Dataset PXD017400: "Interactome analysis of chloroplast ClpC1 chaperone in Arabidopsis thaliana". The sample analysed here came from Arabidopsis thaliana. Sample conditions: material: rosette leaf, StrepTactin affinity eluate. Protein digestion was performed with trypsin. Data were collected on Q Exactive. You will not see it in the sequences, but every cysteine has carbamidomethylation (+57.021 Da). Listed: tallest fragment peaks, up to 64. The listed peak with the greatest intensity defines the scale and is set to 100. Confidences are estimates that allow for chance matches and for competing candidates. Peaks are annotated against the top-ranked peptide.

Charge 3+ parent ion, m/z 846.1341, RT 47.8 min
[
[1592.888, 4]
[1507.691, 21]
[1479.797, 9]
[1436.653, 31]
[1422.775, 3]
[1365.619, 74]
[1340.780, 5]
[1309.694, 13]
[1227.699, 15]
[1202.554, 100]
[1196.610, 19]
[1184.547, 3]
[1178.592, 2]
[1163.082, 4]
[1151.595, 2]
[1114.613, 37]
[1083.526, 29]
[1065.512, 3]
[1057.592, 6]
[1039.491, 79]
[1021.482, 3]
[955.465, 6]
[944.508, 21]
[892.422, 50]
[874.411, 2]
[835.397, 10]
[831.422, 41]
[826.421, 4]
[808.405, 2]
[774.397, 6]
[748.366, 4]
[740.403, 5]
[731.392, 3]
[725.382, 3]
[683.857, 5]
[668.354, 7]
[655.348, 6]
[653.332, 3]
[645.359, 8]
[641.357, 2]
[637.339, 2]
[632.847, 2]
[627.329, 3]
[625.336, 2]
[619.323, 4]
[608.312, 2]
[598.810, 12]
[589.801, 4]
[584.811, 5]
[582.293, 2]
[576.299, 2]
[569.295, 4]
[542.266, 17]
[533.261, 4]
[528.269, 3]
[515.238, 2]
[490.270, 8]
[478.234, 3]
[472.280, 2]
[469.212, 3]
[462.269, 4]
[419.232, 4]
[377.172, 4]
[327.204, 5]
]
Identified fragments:
831.422: y9
1114.613: y12
1083.526: b10
944.508: y10
1196.610: b11
542.266: b10^2+
1227.699: y13
1309.694: b12
598.810: b11^2+
1479.797: b14
645.359: y7
668.354: b6
774.397: y8
1057.592: y11
655.348: b12^2+
955.465: b9
740.403: b14^2+
1340.780: y14
826.421: b8
533.261: b10-H2O^2+
1592.888: b15
589.801: b11-H2O^2+
731.392: b14-H2O^2+
725.382: b7
1422.775: b13
1065.512: b10-H2O
478.234: b9^2+
808.405: b8-H2O
1178.592: b11-H2O
Rank 1: LGHNFVGTEQILLGLIGEGT(fo)GIAAK
Est. probability: 80%
Precursor neutral mass: 2535.380 Da